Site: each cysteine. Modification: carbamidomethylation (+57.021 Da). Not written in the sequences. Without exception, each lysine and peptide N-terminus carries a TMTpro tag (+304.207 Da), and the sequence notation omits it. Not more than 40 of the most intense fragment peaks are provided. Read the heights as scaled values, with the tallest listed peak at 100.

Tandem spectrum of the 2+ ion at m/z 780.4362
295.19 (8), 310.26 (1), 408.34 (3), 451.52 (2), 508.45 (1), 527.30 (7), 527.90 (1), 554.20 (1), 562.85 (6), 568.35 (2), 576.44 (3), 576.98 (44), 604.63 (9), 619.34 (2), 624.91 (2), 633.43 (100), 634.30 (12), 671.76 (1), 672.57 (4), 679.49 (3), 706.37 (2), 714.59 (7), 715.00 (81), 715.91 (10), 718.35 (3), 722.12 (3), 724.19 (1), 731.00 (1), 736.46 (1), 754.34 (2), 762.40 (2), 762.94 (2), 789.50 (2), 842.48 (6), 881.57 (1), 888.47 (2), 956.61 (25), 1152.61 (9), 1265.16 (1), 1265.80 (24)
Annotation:
m/z 295.19: y(2) +YI
m/z 408.34: y(3) +I
m/z 604.63: y(5) +PV
m/z 718.35: y(6) +N
m/z 679.49: b(4)
m/z 842.48: b(5) +Y
m/z 956.61: b(6) +N
m/z 1152.61: b(8) +PV
m/z 1265.80: b(9) +I
First choice: SSSIYNPVIYI (very strong, 99%)
Formula: C67[13C]7H115N13[15N]2O21
Calculated monoisotopic mass: 1558.8568 Da
Precursor mass error: +0.7 ppm
Explained intensity: 23%
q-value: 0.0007
Protein's organism: Mus musculus
Order taken from the database: S1-I4, P7-V8, Y10-I11

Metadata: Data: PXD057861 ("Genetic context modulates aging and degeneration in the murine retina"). Organism: Mus musculus. Conditions of this sample: material: retina; mixed conditions: nine mouse strains at 4, 12 and 18 months, both sexes, plus pooled carrier channel. Digest: trypsin. Fragmentation: CID; instrument: Orbitrap Eclipse. Fragment tolerance: 0.5 m/z.